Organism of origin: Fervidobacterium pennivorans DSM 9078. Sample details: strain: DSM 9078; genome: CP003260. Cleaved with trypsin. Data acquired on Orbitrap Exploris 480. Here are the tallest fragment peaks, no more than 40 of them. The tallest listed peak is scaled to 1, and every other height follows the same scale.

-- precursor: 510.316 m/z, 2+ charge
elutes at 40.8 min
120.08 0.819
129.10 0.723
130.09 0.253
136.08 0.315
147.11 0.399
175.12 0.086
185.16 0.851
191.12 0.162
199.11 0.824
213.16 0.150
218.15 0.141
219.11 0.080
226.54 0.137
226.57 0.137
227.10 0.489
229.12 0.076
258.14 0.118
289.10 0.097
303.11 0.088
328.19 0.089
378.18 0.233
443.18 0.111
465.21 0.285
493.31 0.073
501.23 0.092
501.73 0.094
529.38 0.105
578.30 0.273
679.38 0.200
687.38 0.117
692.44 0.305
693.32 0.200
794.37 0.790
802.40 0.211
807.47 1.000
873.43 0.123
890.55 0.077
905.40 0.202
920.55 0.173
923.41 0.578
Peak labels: 147.11 (y1+ +K), 529.38 (y4+ +ILR), 692.44 (y5+ +Y), 807.47 (y6+ +D), 920.55 (y7+ +I), 213.16 (b2+ +VI), 328.19 (b3+ +D), 129.10 (y1-H2O+), 130.09 (y1-NH3+), 185.16 (a2+), 136.08 (Y immonium)
Candidate peptides:
#1 VIDYILRK	99%
PTMs: none; Bond coverage: 5 of 7; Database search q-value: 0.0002; Protein: CRISPR-associated protein, Cmr2 family (Ferpe_1536, H9UDL1); Position in protein: 766-773